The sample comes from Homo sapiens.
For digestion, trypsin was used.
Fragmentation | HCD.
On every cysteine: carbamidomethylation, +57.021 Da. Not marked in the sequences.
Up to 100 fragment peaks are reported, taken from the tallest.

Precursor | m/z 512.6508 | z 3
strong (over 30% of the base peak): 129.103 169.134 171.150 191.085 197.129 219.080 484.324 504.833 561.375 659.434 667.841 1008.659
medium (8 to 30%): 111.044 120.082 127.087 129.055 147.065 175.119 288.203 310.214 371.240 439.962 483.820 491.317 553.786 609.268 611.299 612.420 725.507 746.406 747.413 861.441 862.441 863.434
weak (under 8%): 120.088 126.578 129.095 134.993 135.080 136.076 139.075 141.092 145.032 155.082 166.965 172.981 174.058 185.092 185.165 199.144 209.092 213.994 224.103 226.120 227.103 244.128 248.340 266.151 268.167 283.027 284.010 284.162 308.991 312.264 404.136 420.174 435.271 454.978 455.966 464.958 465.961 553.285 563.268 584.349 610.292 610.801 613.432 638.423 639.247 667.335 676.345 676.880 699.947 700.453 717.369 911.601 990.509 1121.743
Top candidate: M(ox)APVLPSVLKLPVR
ID confidence: 99%
PTMs: oxidation on M1
Elemental formula: C71H126N18O17S
Calculated monoisotopic mass: 1534.9269 Da
Species: Homo sapiens
Assignments: 155.082 b_2-CH4SO, 169.134 int PV-CO, 175.119 y_1, 185.092 int PS, 191.085 a_2, 197.129 int PV, 219.080 b_2, 266.151 int PSV-H2O, 268.167 int APV, 284.162 int PSV, 310.214 int PVL, 371.240 y_3, 439.962 y_12^3, 484.324 y_4, 491.317 precursor-CH4SO^3, 504.833 y_9^2, 561.375 y_10^2, 612.420 y_5, 638.423 int PSVLKL, 659.434 y_12^2, 725.507 y_6, 911.601 y_8, 1008.659 y_9, 1121.743 y_10